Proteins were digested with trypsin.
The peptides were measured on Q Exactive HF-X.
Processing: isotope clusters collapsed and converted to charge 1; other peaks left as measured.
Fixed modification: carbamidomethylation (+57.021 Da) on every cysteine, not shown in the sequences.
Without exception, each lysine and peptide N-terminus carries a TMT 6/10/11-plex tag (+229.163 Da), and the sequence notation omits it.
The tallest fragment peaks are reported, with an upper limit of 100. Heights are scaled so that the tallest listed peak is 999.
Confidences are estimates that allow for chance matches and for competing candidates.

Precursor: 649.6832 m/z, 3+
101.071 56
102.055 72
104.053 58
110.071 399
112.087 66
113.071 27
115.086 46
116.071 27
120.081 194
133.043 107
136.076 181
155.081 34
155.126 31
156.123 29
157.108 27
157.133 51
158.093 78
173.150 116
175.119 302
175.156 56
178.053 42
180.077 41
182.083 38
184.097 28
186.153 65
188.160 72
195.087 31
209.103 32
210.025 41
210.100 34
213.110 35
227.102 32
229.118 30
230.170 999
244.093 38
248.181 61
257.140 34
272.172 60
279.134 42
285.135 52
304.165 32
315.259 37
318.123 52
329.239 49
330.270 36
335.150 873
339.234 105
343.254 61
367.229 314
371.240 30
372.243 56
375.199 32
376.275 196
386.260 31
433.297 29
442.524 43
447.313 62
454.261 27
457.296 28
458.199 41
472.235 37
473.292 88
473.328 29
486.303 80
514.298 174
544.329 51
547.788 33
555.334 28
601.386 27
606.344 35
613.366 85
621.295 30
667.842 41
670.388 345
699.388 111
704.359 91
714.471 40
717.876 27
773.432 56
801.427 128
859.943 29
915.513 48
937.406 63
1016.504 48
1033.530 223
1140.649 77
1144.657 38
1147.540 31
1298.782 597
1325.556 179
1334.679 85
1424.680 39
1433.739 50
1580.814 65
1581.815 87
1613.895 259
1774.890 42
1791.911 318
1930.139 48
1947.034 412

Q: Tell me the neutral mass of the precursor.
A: With 1.00728 as the proton mass, (m/z − 1.00728) × 3 = 1946.028 Da.

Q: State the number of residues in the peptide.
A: 12 residues in total.

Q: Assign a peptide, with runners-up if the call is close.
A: HFVGMLPEKDCR, 99%

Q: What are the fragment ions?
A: 230.170 [intact tag], 335.150 [y2], 1947.034 [parent], 110.071 [imm H], 670.388 [b4], 367.229 [b1], 175.119 [y1], 1033.530 [y6], 120.081 [imm F], 514.298 [b2], 801.427 [b5], 699.388 [internal PEKD], 133.043 [imm C(cam)], 339.234 [a1], 1581.815 [y11 iso1], 613.366 [b3], 1334.679 [y9], 486.303 [a2], 158.093 [y1-NH3], 102.055 [imm E], 112.087 [imm R-NH3], 1580.814 [y11], 104.053 [imm M], 773.432 [a5], 318.123 [y2-NH3], 1433.739 [y10], 1016.504 [y6-NH3], 667.842 [y9^2], 304.165 [internal FVG], 157.108 [y1-H2O]

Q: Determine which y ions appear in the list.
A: y1, y2, y6, y9, y10 and y11.

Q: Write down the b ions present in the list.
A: b1, b2, b3, b4 and b5.

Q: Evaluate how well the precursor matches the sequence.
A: From the calculated m/z, 649.6830, an error of +0.3 ppm follows.

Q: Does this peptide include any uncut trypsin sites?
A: 1 altogether: after K9.